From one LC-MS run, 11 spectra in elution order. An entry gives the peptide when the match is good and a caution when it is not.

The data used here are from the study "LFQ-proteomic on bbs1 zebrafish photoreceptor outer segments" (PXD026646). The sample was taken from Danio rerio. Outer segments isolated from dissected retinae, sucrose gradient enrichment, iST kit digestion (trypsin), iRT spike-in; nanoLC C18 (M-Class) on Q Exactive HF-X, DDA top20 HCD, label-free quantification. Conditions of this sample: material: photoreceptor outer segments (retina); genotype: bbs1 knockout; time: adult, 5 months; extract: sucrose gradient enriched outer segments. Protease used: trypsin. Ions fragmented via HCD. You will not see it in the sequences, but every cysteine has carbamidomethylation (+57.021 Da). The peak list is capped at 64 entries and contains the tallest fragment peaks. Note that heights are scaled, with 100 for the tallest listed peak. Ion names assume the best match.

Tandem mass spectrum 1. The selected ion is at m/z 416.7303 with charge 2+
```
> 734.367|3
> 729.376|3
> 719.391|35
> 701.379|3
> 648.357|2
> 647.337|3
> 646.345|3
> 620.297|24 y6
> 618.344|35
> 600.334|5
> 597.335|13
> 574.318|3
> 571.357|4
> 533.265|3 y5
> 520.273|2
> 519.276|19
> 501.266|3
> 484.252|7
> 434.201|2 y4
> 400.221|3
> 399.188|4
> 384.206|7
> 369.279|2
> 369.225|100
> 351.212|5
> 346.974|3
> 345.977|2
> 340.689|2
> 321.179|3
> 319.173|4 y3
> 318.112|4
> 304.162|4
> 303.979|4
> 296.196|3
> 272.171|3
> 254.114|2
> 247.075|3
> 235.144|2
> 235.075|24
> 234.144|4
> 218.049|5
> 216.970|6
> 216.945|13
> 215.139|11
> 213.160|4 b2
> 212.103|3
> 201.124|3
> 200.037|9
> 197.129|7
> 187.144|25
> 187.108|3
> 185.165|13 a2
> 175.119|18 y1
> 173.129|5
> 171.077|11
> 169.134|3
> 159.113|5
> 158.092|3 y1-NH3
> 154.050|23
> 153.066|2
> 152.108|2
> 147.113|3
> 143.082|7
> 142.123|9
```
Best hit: IVSVDSGR
Match confidence: 90%
Theoretical neutral mass: 831.4450 Da | Protein's organism: Danio rerio | Residues whose order the peaks leave open: I1-V2, S6-G7

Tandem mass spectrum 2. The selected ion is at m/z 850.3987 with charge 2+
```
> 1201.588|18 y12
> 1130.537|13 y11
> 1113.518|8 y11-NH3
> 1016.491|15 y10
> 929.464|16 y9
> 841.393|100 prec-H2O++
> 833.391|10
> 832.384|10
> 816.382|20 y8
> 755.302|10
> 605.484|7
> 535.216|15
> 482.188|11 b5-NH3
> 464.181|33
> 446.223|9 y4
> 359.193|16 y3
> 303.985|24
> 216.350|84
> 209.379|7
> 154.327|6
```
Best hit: QPDGTANSINAANSPDK
Match confidence: 90%
Theoretical neutral mass: 1698.7809 Da | Protein's organism: Danio rerio | Residues whose order the peaks leave open: Q1-T5, N10-N13, P15-K17

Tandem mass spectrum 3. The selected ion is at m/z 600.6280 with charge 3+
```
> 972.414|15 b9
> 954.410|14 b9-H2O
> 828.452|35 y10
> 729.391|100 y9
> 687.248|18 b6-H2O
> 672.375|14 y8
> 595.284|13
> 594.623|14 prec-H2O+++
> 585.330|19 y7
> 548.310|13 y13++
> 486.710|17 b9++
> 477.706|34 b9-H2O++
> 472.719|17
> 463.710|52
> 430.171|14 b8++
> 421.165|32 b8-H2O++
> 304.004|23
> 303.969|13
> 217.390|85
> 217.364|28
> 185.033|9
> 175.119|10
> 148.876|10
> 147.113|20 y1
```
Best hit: EEDGHHPGLVGSGGPGAVK
Match confidence: 90%
Theoretical neutral mass: 1798.8598 Da | Protein's organism: Danio rerio | Residues whose order the peaks leave open: E1-H6, P7-G8, G13-V18

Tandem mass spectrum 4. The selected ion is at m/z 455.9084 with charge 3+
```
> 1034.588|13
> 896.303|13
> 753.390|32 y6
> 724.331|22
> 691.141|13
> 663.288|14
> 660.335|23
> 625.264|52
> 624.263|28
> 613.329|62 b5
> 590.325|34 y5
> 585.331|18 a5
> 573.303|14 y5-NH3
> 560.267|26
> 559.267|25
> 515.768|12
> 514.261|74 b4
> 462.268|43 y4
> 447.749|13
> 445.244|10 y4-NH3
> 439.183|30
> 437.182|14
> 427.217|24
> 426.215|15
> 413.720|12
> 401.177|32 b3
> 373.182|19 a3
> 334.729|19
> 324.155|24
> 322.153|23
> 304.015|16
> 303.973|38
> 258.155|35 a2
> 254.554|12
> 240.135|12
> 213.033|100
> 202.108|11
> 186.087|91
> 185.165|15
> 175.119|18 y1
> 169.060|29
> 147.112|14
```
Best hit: REDLVYQSTVR
Match confidence: 99%
Theoretical neutral mass: 1364.7048 Da | Protein's organism: Danio rerio | Residues whose order the peaks leave open: R1-D3, S8-V10

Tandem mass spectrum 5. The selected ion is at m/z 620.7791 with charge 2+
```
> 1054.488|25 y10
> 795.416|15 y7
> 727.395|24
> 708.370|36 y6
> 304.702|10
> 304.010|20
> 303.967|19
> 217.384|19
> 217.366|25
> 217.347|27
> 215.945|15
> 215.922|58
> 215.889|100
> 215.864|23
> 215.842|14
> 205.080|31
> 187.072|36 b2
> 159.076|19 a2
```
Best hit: GEGDSSPSMVFK
Match confidence: 90%
Theoretical neutral mass: 1239.5442 Da | Protein's organism: Danio rerio | Residues whose order the peaks leave open: G1-E2, G3-S5, P7-K12

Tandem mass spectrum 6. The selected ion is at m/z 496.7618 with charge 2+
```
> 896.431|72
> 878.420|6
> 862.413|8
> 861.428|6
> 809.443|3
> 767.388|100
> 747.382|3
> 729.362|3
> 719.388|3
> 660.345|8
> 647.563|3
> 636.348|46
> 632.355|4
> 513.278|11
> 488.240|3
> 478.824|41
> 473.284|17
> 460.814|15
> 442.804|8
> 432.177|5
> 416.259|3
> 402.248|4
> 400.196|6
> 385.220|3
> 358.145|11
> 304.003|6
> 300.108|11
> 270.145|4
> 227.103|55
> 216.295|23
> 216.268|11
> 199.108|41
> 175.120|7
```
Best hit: none found

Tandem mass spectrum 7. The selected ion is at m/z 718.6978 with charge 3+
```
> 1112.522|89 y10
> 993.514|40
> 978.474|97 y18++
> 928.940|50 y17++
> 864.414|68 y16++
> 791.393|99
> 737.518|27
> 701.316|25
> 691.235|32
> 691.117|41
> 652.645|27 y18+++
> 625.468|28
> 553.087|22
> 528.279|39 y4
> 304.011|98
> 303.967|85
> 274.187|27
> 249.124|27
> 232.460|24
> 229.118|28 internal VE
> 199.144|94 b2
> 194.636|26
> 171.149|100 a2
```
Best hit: VVVEFGPEGKPTGEAEAYFK
Match confidence: 90%
Theoretical neutral mass: 2153.0681 Da | Protein's organism: Danio rerio | Residues whose order the peaks leave open: F5-K10, P11-E16, A17-K20

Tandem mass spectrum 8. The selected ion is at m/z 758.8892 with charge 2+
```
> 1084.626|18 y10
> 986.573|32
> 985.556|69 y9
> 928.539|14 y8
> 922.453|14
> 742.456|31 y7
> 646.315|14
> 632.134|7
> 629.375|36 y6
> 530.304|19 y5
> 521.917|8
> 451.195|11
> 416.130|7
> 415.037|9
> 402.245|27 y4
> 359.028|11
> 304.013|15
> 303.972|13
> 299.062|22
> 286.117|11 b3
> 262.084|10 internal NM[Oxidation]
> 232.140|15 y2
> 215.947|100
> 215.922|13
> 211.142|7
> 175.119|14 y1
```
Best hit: GNNM[Oxidation]VGWIVQGLGR
Match confidence: 99%
Theoretical neutral mass: 1515.7616 Da | Protein's organism: Danio rerio | Residues whose order the peaks leave open: G1-N3, G11-L12

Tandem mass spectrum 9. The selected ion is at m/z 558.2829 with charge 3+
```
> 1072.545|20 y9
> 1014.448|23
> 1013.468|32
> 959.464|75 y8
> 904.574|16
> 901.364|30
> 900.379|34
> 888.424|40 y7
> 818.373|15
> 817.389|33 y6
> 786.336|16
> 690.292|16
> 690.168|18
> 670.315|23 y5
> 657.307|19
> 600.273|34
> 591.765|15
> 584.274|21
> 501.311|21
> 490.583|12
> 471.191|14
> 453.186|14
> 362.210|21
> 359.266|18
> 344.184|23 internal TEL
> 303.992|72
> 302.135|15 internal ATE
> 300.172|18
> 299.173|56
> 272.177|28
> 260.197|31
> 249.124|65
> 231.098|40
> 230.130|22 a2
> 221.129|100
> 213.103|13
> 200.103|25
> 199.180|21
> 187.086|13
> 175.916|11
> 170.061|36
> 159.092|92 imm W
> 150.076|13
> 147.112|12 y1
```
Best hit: WATELIAAFEEHQK
Match confidence: 90%
Theoretical neutral mass: 1671.8257 Da | Protein's organism: Danio rerio | Residues whose order the peaks leave open: W1-L5, E10-Q13
Probably co-isolated: TFLIWINEEDHTR, charge 3, m/z 558.62; its peaks: 249.124 -> b2; 362.210 -> b3; 786.336 -> y6; 900.379 -> y7; 1013.468 -> y8

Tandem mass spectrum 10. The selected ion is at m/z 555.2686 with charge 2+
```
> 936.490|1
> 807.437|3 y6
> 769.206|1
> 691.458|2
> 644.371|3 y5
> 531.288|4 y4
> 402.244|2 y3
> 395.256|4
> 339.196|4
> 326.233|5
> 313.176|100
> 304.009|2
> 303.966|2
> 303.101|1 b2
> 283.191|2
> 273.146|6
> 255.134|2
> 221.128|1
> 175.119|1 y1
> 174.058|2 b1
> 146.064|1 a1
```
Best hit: [Acetyl]-MEYLENIR
Match confidence: 90%
Theoretical neutral mass: 1108.5223 Da | Protein's organism: Danio rerio | Residues whose order the peaks leave open: N6-I7

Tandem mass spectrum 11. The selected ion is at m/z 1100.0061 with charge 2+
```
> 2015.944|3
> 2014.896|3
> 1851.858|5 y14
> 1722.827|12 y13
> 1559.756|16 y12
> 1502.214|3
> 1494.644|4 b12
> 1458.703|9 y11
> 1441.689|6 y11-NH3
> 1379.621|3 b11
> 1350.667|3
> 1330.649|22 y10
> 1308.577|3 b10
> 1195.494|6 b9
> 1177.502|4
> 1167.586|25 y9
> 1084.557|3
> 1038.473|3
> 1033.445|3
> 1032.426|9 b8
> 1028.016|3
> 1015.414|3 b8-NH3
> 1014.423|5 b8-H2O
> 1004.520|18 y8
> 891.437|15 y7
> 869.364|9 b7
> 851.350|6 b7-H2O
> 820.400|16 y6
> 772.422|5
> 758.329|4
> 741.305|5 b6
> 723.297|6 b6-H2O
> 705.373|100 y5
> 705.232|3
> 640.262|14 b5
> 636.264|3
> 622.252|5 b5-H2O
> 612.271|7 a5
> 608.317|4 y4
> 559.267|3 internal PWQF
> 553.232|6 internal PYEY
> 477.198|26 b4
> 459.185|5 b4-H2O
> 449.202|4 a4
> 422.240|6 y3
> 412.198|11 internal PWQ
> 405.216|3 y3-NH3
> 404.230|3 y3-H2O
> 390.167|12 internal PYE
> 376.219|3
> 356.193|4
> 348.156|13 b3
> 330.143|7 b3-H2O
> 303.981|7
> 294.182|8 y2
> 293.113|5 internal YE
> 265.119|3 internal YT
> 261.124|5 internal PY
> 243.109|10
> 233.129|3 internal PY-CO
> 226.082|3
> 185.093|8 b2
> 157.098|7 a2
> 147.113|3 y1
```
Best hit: SPYEYTQYYLADPWQFK
Match confidence: 99%
Theoretical neutral mass: 2197.9997 Da | Protein's organism: Danio rerio | Residues whose order the peaks leave open: S1-P2